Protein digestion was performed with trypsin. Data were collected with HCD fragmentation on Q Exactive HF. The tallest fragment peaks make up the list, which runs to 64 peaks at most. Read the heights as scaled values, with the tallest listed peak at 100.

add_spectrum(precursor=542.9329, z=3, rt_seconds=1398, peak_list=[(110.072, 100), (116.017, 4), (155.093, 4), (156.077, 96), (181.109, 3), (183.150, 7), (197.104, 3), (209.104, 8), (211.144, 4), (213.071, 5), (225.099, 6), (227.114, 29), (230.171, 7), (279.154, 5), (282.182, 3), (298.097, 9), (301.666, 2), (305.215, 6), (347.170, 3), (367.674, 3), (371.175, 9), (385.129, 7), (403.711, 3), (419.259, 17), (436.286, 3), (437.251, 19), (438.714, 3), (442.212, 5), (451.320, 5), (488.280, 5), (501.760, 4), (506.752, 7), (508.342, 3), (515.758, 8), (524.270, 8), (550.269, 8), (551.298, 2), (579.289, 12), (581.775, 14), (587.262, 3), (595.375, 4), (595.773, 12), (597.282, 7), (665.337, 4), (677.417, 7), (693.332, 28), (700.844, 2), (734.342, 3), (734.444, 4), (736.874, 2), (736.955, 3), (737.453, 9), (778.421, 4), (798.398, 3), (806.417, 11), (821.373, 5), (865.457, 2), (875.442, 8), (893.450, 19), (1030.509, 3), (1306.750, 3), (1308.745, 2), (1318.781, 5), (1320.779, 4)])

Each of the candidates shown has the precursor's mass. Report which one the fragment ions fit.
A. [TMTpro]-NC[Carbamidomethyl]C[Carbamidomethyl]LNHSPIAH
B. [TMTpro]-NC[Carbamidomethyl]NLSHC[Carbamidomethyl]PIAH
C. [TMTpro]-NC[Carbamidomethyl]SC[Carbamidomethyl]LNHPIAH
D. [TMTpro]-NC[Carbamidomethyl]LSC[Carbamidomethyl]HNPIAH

Candidate B.

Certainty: 99%
Ions assigned:
| m/z | ion |
|---|---|
| 110.07 | immonium H |
| 156.08 | y1 |
| 183.15 | int. PI-CO |
| 197.10 | int. SH-CO |
| 209.10 | y2-H2O |
| 211.14 | int. PI |
| 225.10 | int. SH |
| 227.11 | y2 |
| 282.18 | int. PIA |
| 298.10 | int. HC[Carbamidomethyl] |
| 305.22 | whole tag |
| 367.67 | y6²⁺ |
| 371.18 | int. C[Carbamidomethyl]PI |
| 385.13 | int. SHC[Carbamidomethyl] |
| 419.26 | b1 |
| 437.25 | y4 |
| 442.21 | int. C[Carbamidomethyl]PIA |
| 506.75 | b6-H2O²⁺ |
| 515.76 | b6²⁺ |
| 551.30 | a2 |
| 579.29 | b2 |
| 587.26 | b7-NH3²⁺ |
| 595.77 | b7²⁺ |
| 597.28 | y5 |
| 665.34 | a3 |
| 693.33 | b3 |
| 700.84 | b9²⁺ |
| 734.34 | y6 |
| 778.42 | a4 |
| 806.42 | b4 |
| 821.37 | y7 |
| 865.46 | a5 |
| 875.44 | b5-H2O |
| 893.45 | b5 |
| 1030.51 | b6 |